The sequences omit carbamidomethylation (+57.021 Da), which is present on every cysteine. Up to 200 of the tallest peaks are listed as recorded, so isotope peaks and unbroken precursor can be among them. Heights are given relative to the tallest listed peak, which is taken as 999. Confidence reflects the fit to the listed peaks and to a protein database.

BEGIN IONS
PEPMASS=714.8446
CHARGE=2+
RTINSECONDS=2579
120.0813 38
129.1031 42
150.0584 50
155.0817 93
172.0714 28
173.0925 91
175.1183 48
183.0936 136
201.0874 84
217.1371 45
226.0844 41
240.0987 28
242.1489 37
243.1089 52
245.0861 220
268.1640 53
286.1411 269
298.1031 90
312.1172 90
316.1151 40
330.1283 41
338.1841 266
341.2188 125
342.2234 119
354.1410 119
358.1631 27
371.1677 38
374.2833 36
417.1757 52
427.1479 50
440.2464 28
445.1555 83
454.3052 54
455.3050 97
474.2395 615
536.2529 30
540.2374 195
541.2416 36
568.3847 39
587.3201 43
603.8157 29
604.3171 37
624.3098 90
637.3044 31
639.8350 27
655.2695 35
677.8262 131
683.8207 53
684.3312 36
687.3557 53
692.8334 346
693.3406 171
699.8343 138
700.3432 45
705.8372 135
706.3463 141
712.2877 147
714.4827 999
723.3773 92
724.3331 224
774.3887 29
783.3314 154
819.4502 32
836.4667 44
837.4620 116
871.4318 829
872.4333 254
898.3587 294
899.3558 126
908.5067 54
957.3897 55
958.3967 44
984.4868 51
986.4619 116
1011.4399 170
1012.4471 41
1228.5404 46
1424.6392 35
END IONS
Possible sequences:
  EAELDPSPNFGPR (secure, 99%)
Modifications: none | Elemental formula: C62H93N17O22 | Precursor error: +4.6 ppm | Explained intensity: 22% | Protein's organism: Brucella abortus | Stretches of unproven order: E1-A2, P8-P12
Ions assigned: 175.1183 [y1], 687.3557 [y6], 774.3887 [y7], 871.4318 [y8], 986.4619 [y9], 201.0874 [b2], 330.1283 [b3], 312.1172 [b3-H2O], 540.2374 [b5-H2O], 173.0925 [a2], 705.8372 [precursor-H2O++], 120.0813 [F immonium], 541.2416 [b5-H2O M+1], 872.4333 [y8 M+1]

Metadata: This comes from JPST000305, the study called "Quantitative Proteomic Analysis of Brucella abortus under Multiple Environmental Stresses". The sample was obtained from Brucella abortus. Sample details: strain: 104-M; material: cells. Peptides were produced with trypsin as the protease. Data were collected on Q Exactive.